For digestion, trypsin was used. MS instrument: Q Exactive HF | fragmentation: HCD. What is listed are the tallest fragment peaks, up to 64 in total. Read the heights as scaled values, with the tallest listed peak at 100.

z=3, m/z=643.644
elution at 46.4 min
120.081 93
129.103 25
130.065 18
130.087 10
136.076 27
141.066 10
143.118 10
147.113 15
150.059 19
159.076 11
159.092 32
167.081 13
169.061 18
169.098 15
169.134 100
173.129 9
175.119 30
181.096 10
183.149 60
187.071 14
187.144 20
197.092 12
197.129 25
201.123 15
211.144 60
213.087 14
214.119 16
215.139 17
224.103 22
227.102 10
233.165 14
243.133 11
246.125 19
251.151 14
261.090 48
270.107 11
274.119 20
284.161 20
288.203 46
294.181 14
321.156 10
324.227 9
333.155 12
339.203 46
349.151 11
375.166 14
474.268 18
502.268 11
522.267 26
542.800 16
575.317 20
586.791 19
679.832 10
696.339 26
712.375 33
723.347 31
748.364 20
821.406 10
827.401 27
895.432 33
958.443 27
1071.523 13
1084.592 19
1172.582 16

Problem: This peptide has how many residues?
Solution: The peptide has 17 residues.

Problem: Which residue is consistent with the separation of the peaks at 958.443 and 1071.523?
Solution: The gap comes to 113.080. The residue that fits is leucine or isoleucine (L/I), residue mass 113.084.

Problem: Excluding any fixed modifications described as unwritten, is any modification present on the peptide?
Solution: No, none to report.

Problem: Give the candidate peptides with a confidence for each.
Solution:
- EGTPVSWTLMDHTGELR - firm, 99%

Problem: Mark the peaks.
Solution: 288.203 (y2), 712.375 (y6), 159.092 (immonium W), 723.347 (y12++), 175.119 (y1), 958.443 (y8), 827.401 (y7), 575.317 (y5), 284.161 (int(PVS)), 586.791 (y10++), 169.061 (b2-H2O), 474.268 (y4), 1172.582 (y10), 187.071 (b2), 375.166 (int(SWT)), 1071.523 (y9), 270.107 (b3-H2O), 159.076 (a2), 821.406 (y14++), 679.832 (y11++)

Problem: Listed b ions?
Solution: b2.

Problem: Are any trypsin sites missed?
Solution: No site was missed.

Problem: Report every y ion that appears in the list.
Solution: y1, y2, y4, y5, y6, y7, y8, y9, y10, y11, y12 and y14.